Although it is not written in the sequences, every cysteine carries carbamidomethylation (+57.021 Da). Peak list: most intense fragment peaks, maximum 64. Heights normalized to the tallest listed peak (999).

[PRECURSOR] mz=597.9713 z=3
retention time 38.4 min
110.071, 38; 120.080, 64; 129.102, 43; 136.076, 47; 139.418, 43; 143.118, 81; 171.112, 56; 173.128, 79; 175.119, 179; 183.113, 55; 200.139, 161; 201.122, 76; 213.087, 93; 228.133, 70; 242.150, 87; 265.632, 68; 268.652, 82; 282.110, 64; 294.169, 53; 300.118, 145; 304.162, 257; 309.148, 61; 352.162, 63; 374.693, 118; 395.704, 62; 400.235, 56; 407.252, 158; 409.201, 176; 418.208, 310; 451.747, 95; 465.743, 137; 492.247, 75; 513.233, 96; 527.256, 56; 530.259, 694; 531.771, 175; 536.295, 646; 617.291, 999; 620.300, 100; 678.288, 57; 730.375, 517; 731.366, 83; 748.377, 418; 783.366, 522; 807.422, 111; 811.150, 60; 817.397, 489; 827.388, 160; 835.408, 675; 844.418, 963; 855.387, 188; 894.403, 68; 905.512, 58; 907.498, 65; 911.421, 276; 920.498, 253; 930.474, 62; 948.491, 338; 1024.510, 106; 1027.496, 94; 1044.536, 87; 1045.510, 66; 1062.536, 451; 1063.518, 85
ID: RHLEPDSINISPEER
Reliability: 99%
Modified residues: none; Elemental formula: C75H122N24O27; Mass error: +0.5 ppm; Bond coverage: 11 of 14; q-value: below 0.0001; Protein's organism: Toxoplasma gondii
Ions assigned:
110.071, 38 "Imm-H"; 120.080, 64 "?"; 129.102, 43 "?"; 136.076, 47 "?"; 139.418, 43 "?"; 143.118, 81 "?"; 171.112, 56 "?"; 173.128, 79 "internal SI-CO"; 175.119, 179 "y1"; 183.113, 55 "internal SI-H2O"; 200.139, 161 "internal IN-CO"; 201.122, 76 "internal SI"; 213.087, 93 "internal PD"; 228.133, 70 "internal IN"; 242.150, 87 "?"; 265.632, 68 "y4^2+"; 268.652, 82 "b4^2+"; 282.110, 64 "internal PDS-H2O"; 294.169, 53 "b2"; 300.118, 145 "internal PDS"; 304.162, 257 "y2"; 309.148, 61 "y5^2+"; 352.162, 63 "?"; 374.693, 118 "b6^2+"; 395.704, 62 "?"; 400.235, 56 "?"; 407.252, 158 "b3"; 409.201, 176 "b7-H2O^2+"; 418.208, 310 "b7^2+"; 451.747, 95 "?"; 465.743, 137 "b8-H2O^2+"; 492.247, 75 "?"; 513.233, 96 "y4-NH3"; 527.256, 56 "?"; 530.259, 694 "y4"; 531.771, 175 "b9^2+"; 536.295, 646 "b4"; 617.291, 999 "y5"; 620.300, 100 "y11-NH3^2+"; 678.288, 57 "?"; 730.375, 517 "y6"; 731.366, 83 "?"; 748.377, 418 "b6"; 783.366, 522 "?"; 807.422, 111 "?"; 811.150, 60 "?"; 817.397, 489 "b7-H2O"; 827.388, 160 "y7-NH3"; 835.408, 675 "b7"; 844.418, 963 "y7"; 855.387, 188 "?"; 894.403, 68 "?"; 905.512, 58 "?"; 907.498, 65 "?"; 911.421, 276 "?"; 920.498, 253 "a8"; 930.474, 62 "b8-H2O"; 948.491, 338 "b8"; 1024.510, 106 "?"; 1027.496, 94 "?"; 1044.536, 87 "y9"; 1045.510, 66 "b9-NH3"; 1062.536, 451 "b9"; 1063.518, 85 "?"

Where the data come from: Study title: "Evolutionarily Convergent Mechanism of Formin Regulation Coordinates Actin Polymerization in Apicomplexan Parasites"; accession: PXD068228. Sample species: Toxoplasma gondii ME49. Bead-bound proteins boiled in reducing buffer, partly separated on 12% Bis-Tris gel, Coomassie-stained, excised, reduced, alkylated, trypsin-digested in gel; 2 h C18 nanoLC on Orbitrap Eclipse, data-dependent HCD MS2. Conditions of this sample: strain: ME49; extract: in-gel tryptic digest. The protease used was trypsin. Spectrometer: Orbitrap Eclipse.